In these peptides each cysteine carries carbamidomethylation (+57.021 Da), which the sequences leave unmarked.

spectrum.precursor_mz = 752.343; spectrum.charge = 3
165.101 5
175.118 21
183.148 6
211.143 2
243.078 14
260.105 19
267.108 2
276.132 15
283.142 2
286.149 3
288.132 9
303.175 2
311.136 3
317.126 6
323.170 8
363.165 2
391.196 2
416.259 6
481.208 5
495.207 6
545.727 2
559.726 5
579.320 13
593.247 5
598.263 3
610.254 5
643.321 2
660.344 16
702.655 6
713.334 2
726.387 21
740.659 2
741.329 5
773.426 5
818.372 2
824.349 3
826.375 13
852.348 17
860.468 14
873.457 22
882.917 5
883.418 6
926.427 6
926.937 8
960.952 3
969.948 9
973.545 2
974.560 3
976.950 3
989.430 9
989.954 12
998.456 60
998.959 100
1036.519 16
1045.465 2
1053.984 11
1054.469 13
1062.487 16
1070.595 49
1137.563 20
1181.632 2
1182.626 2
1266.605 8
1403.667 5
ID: MQGSSLPEHETYFFYLQR, carrying a sodium ion in place of a proton (+21.982 Da) at an undetermined site [probable, 90%]
Fragment ions: 175.12 y1, 183.15 int LP-CO, 211.14 int LP, 243.08 b2-NH3, 260.11 b2, 267.11 int HE, 283.14 int YF-CO, 286.15 y2-NH3, 303.18 y2, 311.14 int YF, 317.13 b3, 416.26 y3, 495.21 b9 2+, 559.73 b10 2+, 579.32 y4, 610.25 b11 2+, 726.39 y5, 824.35 a8, 826.38 y12 2+, 852.35 b8, 873.46 y6, 882.92 y13 2+, 883.42 y13 2+ 13C, 926.43 y14 2+, 960.95 y15-H2O 2+, 969.95 y15 2+, 989.95 y16-NH3 2+, 998.46 y16 2+, 998.96 y16 2+ 13C, 1036.52 y7, 1062.49 y17 2+, 1137.56 y8, 1266.61 y9, 1403.67 y10

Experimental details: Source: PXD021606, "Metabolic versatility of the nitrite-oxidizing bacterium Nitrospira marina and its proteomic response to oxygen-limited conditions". organism=Nitrospira marina Nb-295. Conditions of this sample: strain: Nb-295; material: cells. Proteins were digested with trypsin. Acquired on Q Exactive.